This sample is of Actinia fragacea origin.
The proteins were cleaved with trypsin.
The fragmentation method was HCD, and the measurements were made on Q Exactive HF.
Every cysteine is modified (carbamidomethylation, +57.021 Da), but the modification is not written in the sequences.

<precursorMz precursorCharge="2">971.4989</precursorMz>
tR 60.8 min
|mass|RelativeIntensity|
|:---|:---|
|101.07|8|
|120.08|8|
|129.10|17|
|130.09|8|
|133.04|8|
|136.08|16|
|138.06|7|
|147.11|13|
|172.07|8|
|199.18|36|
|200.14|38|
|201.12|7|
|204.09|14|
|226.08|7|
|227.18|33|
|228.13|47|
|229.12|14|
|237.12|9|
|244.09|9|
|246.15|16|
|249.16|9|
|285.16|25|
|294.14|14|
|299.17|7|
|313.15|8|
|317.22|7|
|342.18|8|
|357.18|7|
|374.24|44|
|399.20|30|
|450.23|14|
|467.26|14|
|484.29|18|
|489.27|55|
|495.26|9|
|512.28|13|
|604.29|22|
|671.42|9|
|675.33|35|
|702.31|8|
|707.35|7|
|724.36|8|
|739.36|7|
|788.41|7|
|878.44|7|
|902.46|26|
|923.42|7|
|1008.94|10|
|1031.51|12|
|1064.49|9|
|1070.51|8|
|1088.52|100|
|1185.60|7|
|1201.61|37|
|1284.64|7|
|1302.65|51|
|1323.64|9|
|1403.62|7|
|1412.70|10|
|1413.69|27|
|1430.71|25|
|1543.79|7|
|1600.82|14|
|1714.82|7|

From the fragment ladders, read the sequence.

For the precursor at m/z 971.4989 in charge state 2+, the neutral mass is 1940.983 Da.

The y series is read from the C-terminus and starts from water plus a proton (19.018):
y1 147.11: +128.09 = K
y3 317.22: +170.11 = possibly A + V, or G + L/I
y4 374.24: +57.02 = G
y5 489.27: +115.03 = a gap consistent with D
y6 604.29: +115.02 = D
y7 675.33: +71.04 = A
y8 788.41: +113.08 = L/I
y9 902.46: +114.05 = N
y10 1031.51: +129.05 = E
y11 1088.52: +57.01 = G
y12 1201.61: +113.09 = L/I
y13 1302.65: +101.04 = T
y14 1430.71: +128.06 = Q
y15 1543.79: +113.08 = L/I
y16 1600.82: +57.03 = G
The last y ion falls 341.17 short of MH+, which corresponds to an unresolved gap

For the b series, read from the N-terminus and start from a proton (1.007):
b2 228.13: +227.12 = possibly A + R, or L/I + N, or Q + V
b3 342.18: +114.05 = N
b4 399.20: +57.02 = G
b5 512.28: +113.08 = L/I

Reading, N- to C-terminus: (227.12 Da)NGLQTLGENLAD(115.03 Da)G(170.11 Da)K (unresolved stretches are given as masses). Each L may be isoleucine.

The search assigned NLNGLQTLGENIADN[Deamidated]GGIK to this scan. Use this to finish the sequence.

227.12 Da is NL, whose residues add up to 227.127.
115.03 Da is N[Deamidated], whose residues add up to 115.027.
170.11 Da is GI, whose residues add up to 170.106.
The whole peptide comes to 1940.980 Da, against 1940.983 measured.

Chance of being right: 99%
Ion assignments: y1 = 147.11 | y3 = 317.22 | y4 = 374.24 | y5 = 489.27 | y6 = 604.29 | y7 = 675.33 | y8 = 788.41 | y9 = 902.46 | y10 = 1031.51 | y11 = 1088.52 | y12 = 1201.61 | y13 = 1302.65 | y14 = 1430.71 | y15 = 1543.79 | y16 = 1600.82 | b2 = 228.13 | b3 = 342.18 | b4 = 399.20 | b5 = 512.28 | y1-18 = 129.10 | y1-17 = 130.09 | y11-18 = 1070.51 | y13-18 = 1284.64 | y14-18 = 1412.70 | y14-17 = 1413.69 | y14-17^2 = 707.35 | b5-17 = 495.26 | b7-17 = 724.36 | a2 = 200.14 | a5 = 484.29 | internal NG = 172.07 | internal EN-18 = 226.08 | internal EN = 244.09 | internal LNG = 285.16 | internal GLQ = 299.17 | internal ENI = 357.18 | immonium Q = 101.07